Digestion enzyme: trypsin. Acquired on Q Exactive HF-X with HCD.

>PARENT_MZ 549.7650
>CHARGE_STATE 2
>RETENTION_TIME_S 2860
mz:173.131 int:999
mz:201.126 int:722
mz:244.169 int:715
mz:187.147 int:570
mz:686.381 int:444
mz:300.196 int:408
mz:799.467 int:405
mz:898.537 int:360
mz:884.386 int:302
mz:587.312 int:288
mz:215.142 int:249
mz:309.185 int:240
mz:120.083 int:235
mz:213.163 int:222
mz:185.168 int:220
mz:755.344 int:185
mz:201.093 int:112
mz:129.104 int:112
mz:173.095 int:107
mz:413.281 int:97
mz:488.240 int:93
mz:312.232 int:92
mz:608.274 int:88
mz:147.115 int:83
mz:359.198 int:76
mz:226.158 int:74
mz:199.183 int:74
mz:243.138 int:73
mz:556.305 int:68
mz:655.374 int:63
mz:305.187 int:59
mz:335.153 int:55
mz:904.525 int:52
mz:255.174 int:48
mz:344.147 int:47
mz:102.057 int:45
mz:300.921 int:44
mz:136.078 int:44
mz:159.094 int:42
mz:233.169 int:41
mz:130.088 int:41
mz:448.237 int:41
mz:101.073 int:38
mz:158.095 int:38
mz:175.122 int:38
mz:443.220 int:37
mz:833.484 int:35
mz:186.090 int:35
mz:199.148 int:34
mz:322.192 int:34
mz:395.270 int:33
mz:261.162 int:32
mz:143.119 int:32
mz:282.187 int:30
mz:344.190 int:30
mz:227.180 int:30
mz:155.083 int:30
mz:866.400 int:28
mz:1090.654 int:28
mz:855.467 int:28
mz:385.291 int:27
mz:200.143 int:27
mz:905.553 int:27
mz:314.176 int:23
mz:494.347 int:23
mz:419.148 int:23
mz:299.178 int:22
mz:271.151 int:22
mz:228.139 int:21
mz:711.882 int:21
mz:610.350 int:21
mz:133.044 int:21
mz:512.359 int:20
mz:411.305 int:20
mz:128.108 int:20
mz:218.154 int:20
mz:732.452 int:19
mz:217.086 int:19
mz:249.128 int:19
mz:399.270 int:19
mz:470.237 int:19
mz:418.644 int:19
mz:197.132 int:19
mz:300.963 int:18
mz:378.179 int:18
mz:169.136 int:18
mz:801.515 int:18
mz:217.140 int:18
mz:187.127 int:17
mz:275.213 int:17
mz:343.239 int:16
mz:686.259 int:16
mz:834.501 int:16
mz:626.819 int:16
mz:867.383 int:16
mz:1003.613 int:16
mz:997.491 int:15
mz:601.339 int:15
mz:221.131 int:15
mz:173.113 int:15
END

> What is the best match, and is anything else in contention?
TLEFC(cam)IC(cam)R
Assignment confidence: 0.99
Other possibilities: none found

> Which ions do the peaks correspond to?
  175.122 y1
  335.153 y2
  448.237 y3
  608.274 y4
  755.344 y5
  378.179 y5++
  884.386 y6
  215.142 b2
  344.190 b3
  158.095 y1-NH3
  197.132 b2-H2O
  187.147 a2
  102.057 imm E
  120.083 imm F
  133.044 imm C(cam)